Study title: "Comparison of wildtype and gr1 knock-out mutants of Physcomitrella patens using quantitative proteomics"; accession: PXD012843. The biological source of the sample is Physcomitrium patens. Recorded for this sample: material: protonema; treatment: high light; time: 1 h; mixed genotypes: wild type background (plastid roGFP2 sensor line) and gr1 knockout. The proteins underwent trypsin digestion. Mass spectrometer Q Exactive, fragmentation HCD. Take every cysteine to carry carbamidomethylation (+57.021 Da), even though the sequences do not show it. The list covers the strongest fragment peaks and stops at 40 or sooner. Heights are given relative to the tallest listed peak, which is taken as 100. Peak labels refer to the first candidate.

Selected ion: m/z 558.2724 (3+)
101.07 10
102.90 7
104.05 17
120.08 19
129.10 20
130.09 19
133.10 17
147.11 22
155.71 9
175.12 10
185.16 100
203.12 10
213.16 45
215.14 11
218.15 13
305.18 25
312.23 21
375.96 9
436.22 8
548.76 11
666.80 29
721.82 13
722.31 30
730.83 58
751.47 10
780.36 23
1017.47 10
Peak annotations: 147.11 is y1, 218.15 is y2, 305.18 is y3, 436.22 is y4, 666.80 is y11^2, 730.83 is y12^2, 780.36 is y13^2, 213.16 is b2, 129.10 is y1-H2O, 130.09 is y1-NH3, 721.82 is y12-H2O^2, 722.31 is y12-NH3^2, 185.16 is a2, 101.07 is imm Q, 104.05 is imm M, 120.08 is imm F
Assignment: IVQDTDRDFFMSAK, probability 99%
Chemical formula: C73H113N19O24S; Error: +1.6 ppm; Share of listed intensity explained: 79%; Measured neutral mass: 1671.795 Da